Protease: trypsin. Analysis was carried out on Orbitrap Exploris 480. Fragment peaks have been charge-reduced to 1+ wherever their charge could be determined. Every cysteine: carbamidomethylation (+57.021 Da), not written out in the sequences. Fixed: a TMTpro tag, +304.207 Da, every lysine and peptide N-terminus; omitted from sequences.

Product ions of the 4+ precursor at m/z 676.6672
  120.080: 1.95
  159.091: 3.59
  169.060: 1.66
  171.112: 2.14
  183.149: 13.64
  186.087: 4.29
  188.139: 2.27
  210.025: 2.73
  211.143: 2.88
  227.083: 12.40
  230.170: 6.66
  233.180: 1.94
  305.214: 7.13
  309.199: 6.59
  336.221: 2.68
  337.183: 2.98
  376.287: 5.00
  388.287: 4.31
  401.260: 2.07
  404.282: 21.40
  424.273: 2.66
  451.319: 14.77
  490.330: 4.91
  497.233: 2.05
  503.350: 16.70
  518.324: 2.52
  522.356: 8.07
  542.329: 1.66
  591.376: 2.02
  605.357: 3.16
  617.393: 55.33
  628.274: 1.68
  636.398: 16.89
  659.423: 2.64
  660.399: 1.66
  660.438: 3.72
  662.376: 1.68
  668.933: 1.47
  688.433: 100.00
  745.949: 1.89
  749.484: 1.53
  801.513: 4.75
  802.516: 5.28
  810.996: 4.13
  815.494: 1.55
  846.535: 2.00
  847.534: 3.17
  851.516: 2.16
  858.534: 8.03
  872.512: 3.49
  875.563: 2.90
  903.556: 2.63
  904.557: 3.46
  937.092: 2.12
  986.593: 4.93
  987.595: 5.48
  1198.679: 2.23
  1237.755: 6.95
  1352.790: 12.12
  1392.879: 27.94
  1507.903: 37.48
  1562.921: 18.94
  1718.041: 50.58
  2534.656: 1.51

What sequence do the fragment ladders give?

Precursor (4+) at m/z 676.6672: neutral mass 2702.640 Da.

y series (read from the C-terminus; start 19.018, water plus a proton):
y1 451.319: +432.301 = K(+304.21)
y2 522.356: +71.037 = A
y3 636.398: +114.042 = N
y4 749.484: +113.086 = L/I
y5 846.535: +97.051 = P
y6 903.556: +57.021 = G
y8 1392.879: +489.323 = a gap that may be G + K(+304.21) (this step gives no order)
y9 1507.903: +115.024 = D
y11 1718.041: +210.138 = a gap that may be L/I + P (this step gives no order)
Remainder from the last y ion to MH+: 985.61 = an unassigned stretch

b ladder, read from the N-terminal end, beginning with a proton (1.007):
b1 404.282: +403.275 = V with the terminal +304.21
b2 503.350: +99.068 = V
b3 617.393: +114.043 = N
b4 688.433: +71.040 = A
b5 801.513: +113.080 = L/I
b6 858.534: +57.021 = G
b7 986.593: +128.059 = Q

The steps fix VVNALGQ(210.138 Da)D(489.323 Da)GPLNAK, where a mass stands for residues that they leave open. L stands for leucine or isoleucine, which have the same mass.

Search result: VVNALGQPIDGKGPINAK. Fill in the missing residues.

The gap of 210.138 is PI, calculated 210.137.
The gap of 489.323 is GK(tmtpro), calculated 489.324.
The whole peptide comes to 2702.626 Da, against 2702.640 measured.

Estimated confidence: 99%
Annotation:
171.11	int(LG)
183.15	int(PI-CO)
186.09	int(NA)
211.14	int(PI)
305.21	intact tag
376.29	a1
404.28	b1
451.32	y1
490.33	int(GK)
503.35	b2
522.36	y2
605.36	int(DGK)
617.39	b3
636.40	y3
660.44	a4
662.38	int(DGKG)
688.43	b4
745.95	y9-NH3++
749.48	y4
801.51	b5
811.00	y10++
815.49	int(PIDGK)
846.54	y5
858.53	b6
872.51	int(PIDGKG)
903.56	y6
986.59	b7
987.60	b7 isotope
1392.88	y8
1507.90	y9
1718.04	y11